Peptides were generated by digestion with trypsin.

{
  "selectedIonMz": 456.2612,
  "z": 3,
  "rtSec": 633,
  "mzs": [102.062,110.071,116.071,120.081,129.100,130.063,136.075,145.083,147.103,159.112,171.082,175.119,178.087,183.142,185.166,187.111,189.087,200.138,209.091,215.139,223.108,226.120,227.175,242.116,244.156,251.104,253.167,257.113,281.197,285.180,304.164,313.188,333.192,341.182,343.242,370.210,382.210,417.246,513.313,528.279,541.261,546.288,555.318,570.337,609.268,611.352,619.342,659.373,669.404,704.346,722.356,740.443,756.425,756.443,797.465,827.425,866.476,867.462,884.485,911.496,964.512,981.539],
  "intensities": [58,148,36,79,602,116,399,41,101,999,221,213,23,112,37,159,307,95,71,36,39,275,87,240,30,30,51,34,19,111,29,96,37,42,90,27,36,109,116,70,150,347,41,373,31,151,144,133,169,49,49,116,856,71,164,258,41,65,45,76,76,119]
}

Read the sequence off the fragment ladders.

A neutral mass of 1365.762 Da follows from the precursor at m/z 456.2612 with charge 3+.

y series read C-terminus first; origin at water plus a proton (19.018):
y1 175.119: +156.101 = R
y2 304.164: +129.045 = E
y3 417.246: +113.082 = L/I
y4 546.288: +129.042 = E
y5 659.373: +113.085 = L/I
y6 756.425: +97.052 = P
y7 884.485: +128.060 = Q
y8 981.539: +97.054 = P
The last y ion falls 385.23 short of MH+, which corresponds to a gap, left open

b series from the N-terminal end, starting value H+ (1.007):
b2 187.111: +186.104 = a mass that would fit S + V
b? 611.352: +424.241 = a gap, left open

Across the two ladders, b 187.111 to the complement of y 981.539: 199.13 = a mass that would fit A + K

So far the sequence reads <186.104><199.13>PQPLELER, with masses in place of the unread parts. Any L could be I.

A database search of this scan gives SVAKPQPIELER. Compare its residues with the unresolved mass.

SV weighs 186.100, for the gap of 186.104.
AK weighs 199.132, for the gap of 199.13.
Peptide mass: 1365.762 Da (calculated).

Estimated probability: 99%
What each peak is:
y1: 175.119
y2: 304.164
y3: 417.246
y4: 546.288
y5: 659.373
y6: 756.425
y7: 884.485
y8: 981.539
y9^2: 555.318
b2: 187.111
b6: 611.352
y4-H2O: 528.279
y7-H2O: 866.476
y7-NH3: 867.462
y8-NH3: 964.512
a2: 159.112